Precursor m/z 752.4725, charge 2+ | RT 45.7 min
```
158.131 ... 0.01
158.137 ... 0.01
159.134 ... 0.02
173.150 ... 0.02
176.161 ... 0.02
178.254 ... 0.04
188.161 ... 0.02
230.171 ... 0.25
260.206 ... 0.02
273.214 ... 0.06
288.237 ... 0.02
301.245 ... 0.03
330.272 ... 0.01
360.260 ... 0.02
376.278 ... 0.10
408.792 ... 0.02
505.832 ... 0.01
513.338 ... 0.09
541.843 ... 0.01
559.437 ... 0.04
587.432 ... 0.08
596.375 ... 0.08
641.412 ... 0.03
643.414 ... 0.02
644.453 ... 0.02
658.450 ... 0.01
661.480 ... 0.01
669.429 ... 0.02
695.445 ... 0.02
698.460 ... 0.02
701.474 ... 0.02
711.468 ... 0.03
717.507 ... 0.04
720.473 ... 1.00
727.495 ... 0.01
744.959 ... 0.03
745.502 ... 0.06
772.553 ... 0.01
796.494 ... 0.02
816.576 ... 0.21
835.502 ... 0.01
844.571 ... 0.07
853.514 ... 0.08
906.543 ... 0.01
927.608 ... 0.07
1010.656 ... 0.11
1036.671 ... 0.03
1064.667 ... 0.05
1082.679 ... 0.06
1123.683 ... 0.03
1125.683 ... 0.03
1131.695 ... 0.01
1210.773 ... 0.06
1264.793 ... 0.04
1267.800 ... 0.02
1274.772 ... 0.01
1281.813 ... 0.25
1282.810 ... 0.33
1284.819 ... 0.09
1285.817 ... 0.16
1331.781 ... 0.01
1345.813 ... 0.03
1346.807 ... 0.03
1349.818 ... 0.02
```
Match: (tmt)-K(tmt)GTVM(ox)HK(tmt) - 90%
Calculated monoisotopic mass: 1502.9212 Da
Matched intensity: 55%
Bond coverage: 6 of 6
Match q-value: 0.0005
Observed mass: 1502.930 Da
Stretches of unproven order: none
Fragment matches:
376.278 y1
513.338 y2
587.432 b1
644.453 b2
745.502 b3
844.571 b4
596.375 y3-CH4SO
695.445 y4-CH4SO
796.494 y5-CH4SO
853.514 y6-CH4SO
727.495 b3-H2O
927.608 b5-CH4SO
1064.667 b6-CH4SO
559.437 a1
717.507 a3
816.576 a4
720.473 precursor-CH4SO++
230.171 intact tag

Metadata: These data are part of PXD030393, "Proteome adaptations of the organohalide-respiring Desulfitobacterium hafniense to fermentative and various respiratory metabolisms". Species: Desulfitobacterium hafniense DCB-2. Recorded for this sample: strain: DCB-2; material: cells; extract: OFF-Gel peptide fraction; fraction: 12. Digestion of the proteins employed trypsin. Peptides were fragmented with HCD and the spectra were recorded on Orbitrap Fusion Lumos.